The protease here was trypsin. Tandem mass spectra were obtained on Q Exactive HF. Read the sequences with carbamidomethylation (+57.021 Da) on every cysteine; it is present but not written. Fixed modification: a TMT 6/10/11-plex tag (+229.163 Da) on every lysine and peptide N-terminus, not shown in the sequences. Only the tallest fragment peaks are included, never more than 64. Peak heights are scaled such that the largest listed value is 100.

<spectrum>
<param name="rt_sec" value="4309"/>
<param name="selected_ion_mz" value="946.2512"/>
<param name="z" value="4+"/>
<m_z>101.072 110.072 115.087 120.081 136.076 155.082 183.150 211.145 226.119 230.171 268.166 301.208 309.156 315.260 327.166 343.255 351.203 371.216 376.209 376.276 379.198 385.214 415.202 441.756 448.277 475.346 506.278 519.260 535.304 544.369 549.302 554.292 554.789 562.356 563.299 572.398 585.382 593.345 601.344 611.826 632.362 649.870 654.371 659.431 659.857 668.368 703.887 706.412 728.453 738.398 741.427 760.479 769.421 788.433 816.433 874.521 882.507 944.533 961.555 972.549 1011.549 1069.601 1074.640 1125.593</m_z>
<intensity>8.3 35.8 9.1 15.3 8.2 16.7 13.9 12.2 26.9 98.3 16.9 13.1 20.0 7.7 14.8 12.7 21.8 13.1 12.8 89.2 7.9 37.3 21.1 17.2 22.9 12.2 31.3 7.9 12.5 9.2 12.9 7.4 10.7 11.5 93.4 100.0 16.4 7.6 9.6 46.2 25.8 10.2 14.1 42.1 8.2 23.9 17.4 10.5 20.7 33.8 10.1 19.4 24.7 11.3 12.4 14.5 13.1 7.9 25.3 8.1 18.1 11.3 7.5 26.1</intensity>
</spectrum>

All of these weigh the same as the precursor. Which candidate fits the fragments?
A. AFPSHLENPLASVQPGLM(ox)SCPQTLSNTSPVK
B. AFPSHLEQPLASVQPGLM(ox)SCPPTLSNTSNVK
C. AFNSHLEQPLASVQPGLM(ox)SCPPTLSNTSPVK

Result: A, AFPSHLENPLASVQPGLM(ox)SCPQTLSNTSPVK.

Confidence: very high
Peak identities: y1 376.276, y2 475.346, y3 572.398, y4 659.431, y5 760.479, y6 874.521, y7 961.555, y8 1074.640, b1 301.208, b2 448.277, b4 632.362, b5 769.421, b5++ 385.214, b6 882.507, b6++ 441.756, b7 1011.549, b7++ 506.278, b8 1125.593, b8++ 563.299, b9++ 611.826, b10++ 668.368, b11++ 703.887, y7-NH3 944.533, b5-H2O++ 376.209, b8-H2O++ 554.292, b8-NH3++ 554.789, b10-NH3++ 659.857, b12-H2O++ 738.398, a5 741.427, int(PG) 155.082, int(PL-CO) 183.150, int(PL) 211.145, int(QP) 226.119, int(PGL) 268.166, int(PQT-H2O) 309.156, int(PQT) 327.166, int(PGLM(ox)) 415.202, Q immonium 101.072, H immonium 110.072, F immonium 120.081, tag ion 230.171